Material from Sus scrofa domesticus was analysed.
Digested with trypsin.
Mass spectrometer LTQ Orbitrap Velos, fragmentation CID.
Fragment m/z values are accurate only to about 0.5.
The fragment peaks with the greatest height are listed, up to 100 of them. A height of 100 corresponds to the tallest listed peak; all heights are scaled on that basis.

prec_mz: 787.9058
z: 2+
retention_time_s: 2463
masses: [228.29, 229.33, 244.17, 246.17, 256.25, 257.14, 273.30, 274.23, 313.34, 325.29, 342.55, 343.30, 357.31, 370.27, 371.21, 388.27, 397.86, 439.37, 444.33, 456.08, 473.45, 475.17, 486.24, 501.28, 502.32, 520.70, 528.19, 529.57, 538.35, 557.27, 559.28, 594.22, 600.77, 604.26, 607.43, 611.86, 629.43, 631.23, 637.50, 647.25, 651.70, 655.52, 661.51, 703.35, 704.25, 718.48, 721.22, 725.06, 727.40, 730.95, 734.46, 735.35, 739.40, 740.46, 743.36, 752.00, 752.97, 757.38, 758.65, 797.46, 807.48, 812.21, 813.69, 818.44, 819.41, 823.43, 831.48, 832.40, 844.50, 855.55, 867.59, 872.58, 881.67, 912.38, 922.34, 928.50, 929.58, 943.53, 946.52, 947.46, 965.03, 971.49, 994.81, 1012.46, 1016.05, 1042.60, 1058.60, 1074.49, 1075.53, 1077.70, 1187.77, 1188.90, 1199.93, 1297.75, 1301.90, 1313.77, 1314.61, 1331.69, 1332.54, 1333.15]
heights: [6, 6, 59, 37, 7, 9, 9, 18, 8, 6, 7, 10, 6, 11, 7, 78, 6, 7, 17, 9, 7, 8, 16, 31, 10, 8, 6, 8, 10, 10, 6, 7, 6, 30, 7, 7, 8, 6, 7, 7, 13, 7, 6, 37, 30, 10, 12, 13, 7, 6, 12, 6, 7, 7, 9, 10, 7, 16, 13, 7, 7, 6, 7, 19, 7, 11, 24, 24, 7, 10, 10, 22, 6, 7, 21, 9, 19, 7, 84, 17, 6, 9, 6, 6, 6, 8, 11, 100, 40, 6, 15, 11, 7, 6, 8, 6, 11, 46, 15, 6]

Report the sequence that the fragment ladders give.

Precursor neutral mass is 1573.797 Da (m/z 787.9058, charge state 2+).

y-ion ladder, read starting at the C-terminus, from H2O plus a proton (19.018):
y2 244.17: +225.15 = a gap (could be K/Q + P, in either order)
y3 357.31: +113.14 = L/I
y4 444.33: +87.02 = S
y5 604.26: +159.93 = C(+57.02)
y6 703.35: +99.09 = V
y7 818.44: +115.09 = D
y8 946.52: +128.08 = K/Q
y9 1074.49: +127.97 = K/Q
y10 1187.77: +113.28 = L/I
y11 1301.90: +114.13 = N
Gap between the last y ion and the whole peptide (MH+): 272.90 = a gap (could be C(+57.02) + L/I, or S + W, in either order)

b series, reading in from the N-terminus, initial value a proton (1.007):
b2 274.23: +273.22 = a gap (could be C(+57.02) + L/I, or S + W, in either order)
b3 388.27: +114.04 = N
b4 501.28: +113.01 = L/I
b5 629.43: +128.15 = K/Q
b6 757.38: +127.95 = K/Q
b7 872.58: +115.20 = D
b8 971.49: +98.91 = V
b ion 1331.69: +360.20 = an open gap
What is left from the last b ion to MH+ less water: 225.10 = a gap (could be K/Q + P, in either order)

What the steps support is [gap 273.22]NL(K/Q)(K/Q)DVC[+57.0215]SL[gap 225.15]; they leave the rest open. Mass does not tell L from I, so L stands for either.

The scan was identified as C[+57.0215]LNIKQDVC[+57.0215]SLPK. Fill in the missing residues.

C[+57.0215]L weighs 273.115, for the gap of 273.22.
PK weighs 225.148, for the gap of 225.15.
The peptide's calculated mass is 1573.796 Da.

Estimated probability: 0.99
Peak assignments: 244.17 = y2, 357.31 = y3, 444.33 = y4, 604.26 = y5, 703.35 = y6, 818.44 = y7, 946.52 = y8, 1074.49 = y9, 1187.77 = y10, 1301.90 = y11, 651.70 = y11 2+, 274.23 = b2, 388.27 = b3, 501.28 = b4, 629.43 = b5, 757.38 = b6, 872.58 = b7, 971.49 = b8, 1331.69 = b11, 928.50 = y8-H2O, 929.58 = y8-NH3, 256.25 = b2-H2O, 370.27 = b3-H2O, 739.40 = b6-H2O, 740.46 = b6-NH3, 855.55 = b7-NH3, 1313.77 = b11-H2O, 1314.61 = b11-NH3, 246.17 = a2, 844.50 = a7, 943.53 = a8, 502.32 = b4 iso1, 819.41 = y7 iso1, 947.46 = y8 iso1, 1075.53 = y9 iso1, 1188.90 = y10 iso1, 1332.54 = b11 iso1